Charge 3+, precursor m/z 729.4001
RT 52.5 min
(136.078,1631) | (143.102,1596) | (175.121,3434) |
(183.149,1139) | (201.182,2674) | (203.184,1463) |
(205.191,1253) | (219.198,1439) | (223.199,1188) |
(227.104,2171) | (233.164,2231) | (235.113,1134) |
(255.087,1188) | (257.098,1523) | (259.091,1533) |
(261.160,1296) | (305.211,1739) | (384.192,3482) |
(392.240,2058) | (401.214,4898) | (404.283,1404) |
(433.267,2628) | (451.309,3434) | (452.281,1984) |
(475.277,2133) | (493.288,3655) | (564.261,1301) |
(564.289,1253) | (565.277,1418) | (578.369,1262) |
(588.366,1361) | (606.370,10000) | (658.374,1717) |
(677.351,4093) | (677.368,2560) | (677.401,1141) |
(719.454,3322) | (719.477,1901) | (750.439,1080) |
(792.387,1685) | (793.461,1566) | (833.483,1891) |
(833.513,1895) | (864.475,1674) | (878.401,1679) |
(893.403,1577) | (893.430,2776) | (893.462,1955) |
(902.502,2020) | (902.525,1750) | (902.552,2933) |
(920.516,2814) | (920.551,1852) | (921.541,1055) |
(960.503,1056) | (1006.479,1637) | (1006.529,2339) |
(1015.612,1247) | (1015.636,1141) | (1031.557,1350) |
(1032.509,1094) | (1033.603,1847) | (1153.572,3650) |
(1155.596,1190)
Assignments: 136.078 [Y immonium], 175.121 [y1], 233.164 [internal LF-CO], 261.160 [internal LF], 305.211 [intact tag], 384.192 [y3-NH3], 392.240 [b1], 401.214 [y3], 475.277 [b2-H2O], 493.288 [b2], 564.289 [y4], 588.366 [b3-H2O], 606.370 [b3], 677.351 [y11^2], 677.368 [y5], 719.454 [b4], 792.387 [y6], 833.513 [b5], 893.430 [y7], 902.525 [b6-H2O], 920.551 [b6], 1006.529 [y8], 1015.612 [b7-H2O], 1033.603 [b7], 1153.572 [y9]
Candidates, best first: {"[+304.2054]-STLINSLFLTDLYPER": "99%"}
Molecular formula: C93[13C]7H160N23[15N]O30
Bond coverage: 14 of 15
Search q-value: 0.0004
From protein: Septin (SEPTIN2, A0ABI7XG04)
Protein's organism: Felis catus
Neutral mass: 2185.178 Da
Residues whose order the peaks leave open: P14-E15

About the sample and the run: Sample source (organism): Felis catus. Sample conditions: time: 7 days post-infection. Protease for the digest: trypsin. MS used: TripleTOF 5600.